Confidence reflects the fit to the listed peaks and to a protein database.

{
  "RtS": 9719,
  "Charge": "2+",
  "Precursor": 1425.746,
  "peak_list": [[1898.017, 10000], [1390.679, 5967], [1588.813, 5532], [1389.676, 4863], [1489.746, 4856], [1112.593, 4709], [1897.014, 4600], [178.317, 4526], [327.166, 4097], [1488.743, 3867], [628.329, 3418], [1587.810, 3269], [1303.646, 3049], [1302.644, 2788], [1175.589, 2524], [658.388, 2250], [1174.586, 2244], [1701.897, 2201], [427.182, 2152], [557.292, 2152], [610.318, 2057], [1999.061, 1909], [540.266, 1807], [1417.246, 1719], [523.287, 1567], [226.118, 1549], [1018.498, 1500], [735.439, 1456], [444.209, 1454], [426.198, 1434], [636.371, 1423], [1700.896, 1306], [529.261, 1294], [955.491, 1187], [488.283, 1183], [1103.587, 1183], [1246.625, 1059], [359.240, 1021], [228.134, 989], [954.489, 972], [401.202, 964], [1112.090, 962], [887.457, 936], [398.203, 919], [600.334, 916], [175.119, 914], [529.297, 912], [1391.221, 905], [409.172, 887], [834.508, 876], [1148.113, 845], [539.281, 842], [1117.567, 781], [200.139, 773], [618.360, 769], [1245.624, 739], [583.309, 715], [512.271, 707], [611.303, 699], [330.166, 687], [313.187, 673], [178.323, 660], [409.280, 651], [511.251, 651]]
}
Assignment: QVTDLAPQTPVLVVSGAGVMNDAVEALR
Confidence: low, 45%
Other candidates: QVTDLAPQTPVIVVSGAGVMNDAVEALR - low, 45%
These differ only by I and L, which have the same mass.
Peak annotations (first sequence):
* 175.12 = y1
* 200.14 = a2
* 226.12 = int PQ
* 228.13 = b2
* 327.17 = int PQT
* 330.17 = int TDL
* 359.24 = y3
* 398.20 = int APQT
* 401.20 = int TDLA
* 409.28 = int PVLV
* 426.20 = b4-H2O
* 427.18 = b4-NH3
* 444.21 = b4
* 488.28 = y4
* 523.29 = int PQTPV
* 529.30 = a5
* 539.28 = b5-H2O
* 540.27 = b5-NH3
* 557.29 = b5
* 600.33 = a6
* 610.32 = b6-H2O
* 611.30 = b6-NH3
* 628.33 = b6
* 636.37 = int PQTPVL
* 658.39 = y6
* 887.46 = y8
* 954.49 = b9
* 1018.50 = y9
* 1103.59 = y22-NH3++
* 1112.09 = y22++
* 1117.57 = y10
* 1174.59 = y11
* 1175.59 = y11 M+1
* 1245.62 = y12
* 1246.63 = y12 M+1
* 1302.64 = y13
* 1303.65 = y13 M+1
* 1389.68 = y14
* 1390.68 = y14 M+1
* 1417.25 = precursor-NH3++
* 1488.74 = y15
* 1489.75 = y15 M+1
* 1587.81 = y16
* 1588.81 = y16 M+1
* 1700.90 = y17
* 1701.90 = y17 M+1
* 1897.01 = y19
* 1898.02 = y19 M+1

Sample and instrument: Conditions of this sample: organism: Homo sapiens; method: Orbitrap Fusion Lumos, trypsin digest, EThcD. Protease for the digest: trypsin. Peptides were fragmented with HCD.